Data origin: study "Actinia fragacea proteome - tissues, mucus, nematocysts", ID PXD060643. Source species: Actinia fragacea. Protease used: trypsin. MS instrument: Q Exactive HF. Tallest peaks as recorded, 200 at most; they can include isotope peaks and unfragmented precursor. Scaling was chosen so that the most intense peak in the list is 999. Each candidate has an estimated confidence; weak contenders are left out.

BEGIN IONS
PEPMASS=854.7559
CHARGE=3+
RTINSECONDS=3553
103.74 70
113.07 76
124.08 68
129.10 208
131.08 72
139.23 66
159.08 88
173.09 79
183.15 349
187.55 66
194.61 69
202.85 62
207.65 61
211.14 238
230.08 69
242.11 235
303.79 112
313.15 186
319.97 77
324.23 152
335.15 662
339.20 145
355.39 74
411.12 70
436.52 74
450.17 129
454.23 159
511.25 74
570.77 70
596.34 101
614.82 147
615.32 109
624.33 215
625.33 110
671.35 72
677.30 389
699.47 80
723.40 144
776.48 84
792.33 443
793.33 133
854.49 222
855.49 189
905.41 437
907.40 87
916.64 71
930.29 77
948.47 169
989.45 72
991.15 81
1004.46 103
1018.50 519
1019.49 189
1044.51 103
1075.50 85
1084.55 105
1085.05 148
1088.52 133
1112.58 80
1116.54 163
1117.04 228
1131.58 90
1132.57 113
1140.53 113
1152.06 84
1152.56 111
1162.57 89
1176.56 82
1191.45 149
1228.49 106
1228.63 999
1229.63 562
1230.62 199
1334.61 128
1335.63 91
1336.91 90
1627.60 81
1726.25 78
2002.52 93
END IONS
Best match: ASTAGSLM(ox)NDEKLPILIDNLDC(cam)R
ID confidence: confident
Competing matches: none close
Formula: C106H180N30O39S2 | Mass error: -0.3 ppm | Bond coverage: 13 of 22 | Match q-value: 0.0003 | Observed mass: 2561.246 Da | Order taken from the database: A1-S2, G5-S6, L7-K12, N19-L20, C22-R23
Fragment assignments: 131.08 a2, 159.08 b2, 173.09 internal TA, 183.15 internal LP-CO, 211.14 internal LP, 230.08 internal ND, 242.11 b3-H2O, 313.15 b4-H2O, 324.23 internal LPI, 335.15 y2, 450.17 y3, 614.82 y10++, 615.32 y10++ isotope, 671.35 y11++, 677.30 y5, 792.33 y6, 793.33 y6 isotope, 905.41 y7, 1018.50 y8, 1019.49 y8 isotope, 1044.51 y17++, 1084.55 y19-CH4SO++, 1085.05 y19-CH4SO++ isotope, 1116.54 y19++, 1117.04 y19++ isotope, 1131.58 y9, 1132.57 y9 isotope, 1152.06 y20++, 1152.56 y20++ isotope, 1228.63 y10, 1229.63 y10 isotope, 1230.62 y10 2nd isotope, 1334.61 b13, 1335.63 b13 isotope